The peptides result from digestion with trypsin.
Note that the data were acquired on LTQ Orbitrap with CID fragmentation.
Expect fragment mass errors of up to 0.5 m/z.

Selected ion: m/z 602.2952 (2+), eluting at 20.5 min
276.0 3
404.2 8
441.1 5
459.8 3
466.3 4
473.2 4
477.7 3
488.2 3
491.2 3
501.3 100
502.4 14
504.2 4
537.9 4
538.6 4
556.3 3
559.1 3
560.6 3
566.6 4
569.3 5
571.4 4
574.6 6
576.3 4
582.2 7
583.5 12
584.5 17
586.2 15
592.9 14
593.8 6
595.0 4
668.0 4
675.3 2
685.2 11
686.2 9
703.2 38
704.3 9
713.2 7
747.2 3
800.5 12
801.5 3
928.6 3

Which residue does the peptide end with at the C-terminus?
Arginine [R].

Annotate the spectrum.
ion	m/z
b2+	276.0
y3+ or b3+	404.2
b4-H2O+	473.2
b4+	491.2
y4+	501.3
y4+ isotope	502.4
y5-NH3+	583.5
b5-H2O+	586.2
a6+	675.3
b6-H2O+	685.2
b6+	703.2
b6+ isotope	704.3
y7+	800.5
y7+ isotope	801.5
y8+	928.6

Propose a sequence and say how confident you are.
* C[Carbamidomethyl]DQSIVPTQR, secure

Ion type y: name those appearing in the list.
y4, y7 and y8.

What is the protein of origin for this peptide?
Replication protein A subunit (Tb11.01.0870, Q384B5), residues 334 to 343.

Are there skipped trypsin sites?
No, none.